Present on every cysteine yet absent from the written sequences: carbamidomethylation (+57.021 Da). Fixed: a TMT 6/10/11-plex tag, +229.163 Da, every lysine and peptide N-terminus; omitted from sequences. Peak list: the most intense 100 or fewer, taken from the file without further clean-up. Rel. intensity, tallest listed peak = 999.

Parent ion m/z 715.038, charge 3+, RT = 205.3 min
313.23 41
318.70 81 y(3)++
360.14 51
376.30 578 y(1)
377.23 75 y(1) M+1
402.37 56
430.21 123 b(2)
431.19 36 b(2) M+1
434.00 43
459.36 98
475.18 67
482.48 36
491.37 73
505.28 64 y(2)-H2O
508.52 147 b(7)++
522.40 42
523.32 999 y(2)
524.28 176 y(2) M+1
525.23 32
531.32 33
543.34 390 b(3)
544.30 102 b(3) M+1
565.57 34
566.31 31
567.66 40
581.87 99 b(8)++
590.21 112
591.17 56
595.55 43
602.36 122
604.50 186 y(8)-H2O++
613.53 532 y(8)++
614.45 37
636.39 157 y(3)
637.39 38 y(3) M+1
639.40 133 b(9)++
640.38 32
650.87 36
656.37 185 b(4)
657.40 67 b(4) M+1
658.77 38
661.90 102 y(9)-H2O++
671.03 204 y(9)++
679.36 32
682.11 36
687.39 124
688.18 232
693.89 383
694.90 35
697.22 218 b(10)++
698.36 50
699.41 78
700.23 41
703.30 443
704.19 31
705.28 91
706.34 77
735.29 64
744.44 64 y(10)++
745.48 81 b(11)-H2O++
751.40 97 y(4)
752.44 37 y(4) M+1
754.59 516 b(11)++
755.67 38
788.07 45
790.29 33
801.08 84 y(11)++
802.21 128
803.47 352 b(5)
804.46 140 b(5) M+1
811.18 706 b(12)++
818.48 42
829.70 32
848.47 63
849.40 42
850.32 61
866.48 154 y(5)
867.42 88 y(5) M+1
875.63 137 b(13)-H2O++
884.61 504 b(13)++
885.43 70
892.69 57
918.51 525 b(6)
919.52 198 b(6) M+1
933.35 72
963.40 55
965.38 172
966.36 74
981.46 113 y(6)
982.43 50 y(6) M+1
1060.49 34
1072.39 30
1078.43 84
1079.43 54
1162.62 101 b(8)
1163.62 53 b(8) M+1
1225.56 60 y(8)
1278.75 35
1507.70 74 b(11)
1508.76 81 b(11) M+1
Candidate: TVILM(ox)DPFDDDLM(ox)K
Match confidence: very high
Mods: oxidation on M5 and oxidation on M13; Formula: C89[13C]8H157N17[15N]2O30S2; Monoisotopic mass: 2142.0994 Da; Intensity explained: 69%; Backbone bonds with an ion: 12 of 13; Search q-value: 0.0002; From protein: Long-chain-fatty-acid--CoA ligase 5 (Acsl5, O88813); Location: 208-221; Neutral mass: 2142.092 Da

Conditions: The sample originates from Rattus norvegicus. Recorded for this sample: strain: Han Wistar (RjHan:WI); time: 12 weeks on diet; diet: CDAA and CSAA animals mixed in one TMT plex. The proteins had been digested by trypsin. Instrument and fragmentation method: Orbitrap Fusion Lumos, CID. Low-resolution MS/MS; allow 0.5 m/z on fragment masses.